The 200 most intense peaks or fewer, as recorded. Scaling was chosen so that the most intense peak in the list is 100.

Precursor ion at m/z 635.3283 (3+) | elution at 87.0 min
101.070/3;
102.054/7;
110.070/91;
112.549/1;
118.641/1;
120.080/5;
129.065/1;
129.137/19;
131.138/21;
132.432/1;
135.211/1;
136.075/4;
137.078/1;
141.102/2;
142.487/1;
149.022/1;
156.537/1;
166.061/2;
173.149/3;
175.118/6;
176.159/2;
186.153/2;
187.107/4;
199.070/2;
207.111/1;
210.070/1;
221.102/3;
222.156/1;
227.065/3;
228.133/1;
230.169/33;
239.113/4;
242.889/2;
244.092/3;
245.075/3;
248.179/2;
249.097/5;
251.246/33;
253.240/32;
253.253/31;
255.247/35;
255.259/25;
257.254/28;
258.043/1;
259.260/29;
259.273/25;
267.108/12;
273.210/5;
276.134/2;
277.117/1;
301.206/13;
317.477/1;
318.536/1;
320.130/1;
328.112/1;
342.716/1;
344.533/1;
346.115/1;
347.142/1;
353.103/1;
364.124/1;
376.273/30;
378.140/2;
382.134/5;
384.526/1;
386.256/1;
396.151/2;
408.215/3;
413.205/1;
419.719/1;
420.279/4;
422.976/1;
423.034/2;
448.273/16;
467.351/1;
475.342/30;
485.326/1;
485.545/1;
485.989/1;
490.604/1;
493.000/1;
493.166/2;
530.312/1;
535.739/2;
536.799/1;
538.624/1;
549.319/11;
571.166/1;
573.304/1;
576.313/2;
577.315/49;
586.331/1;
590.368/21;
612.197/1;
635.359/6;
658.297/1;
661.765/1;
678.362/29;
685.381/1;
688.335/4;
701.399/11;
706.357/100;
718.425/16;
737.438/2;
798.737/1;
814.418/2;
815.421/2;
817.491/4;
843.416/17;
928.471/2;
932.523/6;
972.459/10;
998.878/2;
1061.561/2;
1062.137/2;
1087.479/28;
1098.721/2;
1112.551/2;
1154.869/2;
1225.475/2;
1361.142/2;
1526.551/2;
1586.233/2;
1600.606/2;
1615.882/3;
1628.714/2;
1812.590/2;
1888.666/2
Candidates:
- [+229.1629]-AFEEHEDVQDVK[+229.1629] [99%]
Mass error: -5.2 ppm; Bonds covered: 11 of 11; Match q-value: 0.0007; Taxon: Mytilus galloprovincialis; Measured neutral mass: 1902.963 Da; Stretches of unproven order: none
Identified fragments: 101.070 imm(Q), 102.054 imm(E), 110.070 imm(H), 120.080 imm(F), 129.137 reporter ion, 131.138 reporter ion, 227.065 ED-H2O internal, 228.133 VQ internal, 230.169 whole tag, 239.113 EH-CO internal, 244.092 QD internal, 245.075 ED internal, 249.097 EH-H2O internal, 267.108 EH internal, 273.210 a1, 277.117 FE internal, 301.206 b1, 364.124 HED-H2O internal, 376.273 y1, 378.140 EEH-H2O internal, 382.134 HED internal, 396.151 EEH internal, 413.205 b5-H2O 2+, 420.279 a2, 448.273 b2, 475.342 y2, 549.319 a3, 577.315 b3, 590.368 y3, 678.362 a4, 701.399 y4-NH3, 706.357 b4, 718.425 y4, 815.421 a5, 817.491 y5, 843.416 b5, 932.523 y6, 972.459 b6, 1061.561 y7, 1087.479 b7

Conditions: Sample species: Mytilus galloprovincialis. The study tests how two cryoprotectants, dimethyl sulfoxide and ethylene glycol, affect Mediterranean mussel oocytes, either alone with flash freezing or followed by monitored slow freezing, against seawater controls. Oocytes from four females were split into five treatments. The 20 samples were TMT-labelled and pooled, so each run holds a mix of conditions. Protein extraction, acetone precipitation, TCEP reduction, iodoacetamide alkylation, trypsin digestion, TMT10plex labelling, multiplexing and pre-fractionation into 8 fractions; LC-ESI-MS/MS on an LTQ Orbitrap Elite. Sample details: material: oocytes; multiplexed conditions: seawater control, DMSO 1.5 M, ethylene glycol 1.5 M, each cryoprotectant with flash freezing or monitored slow freezing; fraction: 1. The protein sample was treated with trypsin for digestion. The instrument used was LTQ Orbitrap Elite.